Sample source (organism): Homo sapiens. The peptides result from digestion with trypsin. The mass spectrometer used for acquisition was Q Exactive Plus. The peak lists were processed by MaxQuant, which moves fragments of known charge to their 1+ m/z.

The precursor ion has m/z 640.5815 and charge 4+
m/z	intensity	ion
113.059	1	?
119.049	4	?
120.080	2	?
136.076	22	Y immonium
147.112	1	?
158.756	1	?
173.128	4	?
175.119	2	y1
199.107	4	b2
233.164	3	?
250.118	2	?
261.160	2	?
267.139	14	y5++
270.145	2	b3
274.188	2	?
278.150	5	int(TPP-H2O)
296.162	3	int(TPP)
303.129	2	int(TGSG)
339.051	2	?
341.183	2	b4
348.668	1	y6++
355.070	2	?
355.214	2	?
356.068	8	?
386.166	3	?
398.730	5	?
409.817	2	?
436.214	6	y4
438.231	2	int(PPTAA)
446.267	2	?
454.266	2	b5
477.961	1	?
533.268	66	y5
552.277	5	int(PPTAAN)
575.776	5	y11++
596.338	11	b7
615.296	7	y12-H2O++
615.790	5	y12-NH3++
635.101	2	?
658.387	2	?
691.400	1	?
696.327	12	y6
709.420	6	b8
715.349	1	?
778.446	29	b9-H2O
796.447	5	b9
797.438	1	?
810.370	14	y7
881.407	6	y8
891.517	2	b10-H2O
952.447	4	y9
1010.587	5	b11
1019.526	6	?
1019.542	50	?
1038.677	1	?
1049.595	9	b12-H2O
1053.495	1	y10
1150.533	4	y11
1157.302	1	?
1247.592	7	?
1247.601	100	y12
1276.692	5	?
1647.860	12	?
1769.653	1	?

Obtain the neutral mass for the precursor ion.
2558.297 Da. Working: subtract the proton mass 1.00728 from the m/z, then multiply by 4.

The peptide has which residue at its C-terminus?
It is arginine (R).

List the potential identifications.
TPAALAALSLTGSGTPPTAANYPSSSR
Match confidence: very high
Lower-ranked matches: -

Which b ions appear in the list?
b2, b3, b4, b5, b7, b8, b9 and b11.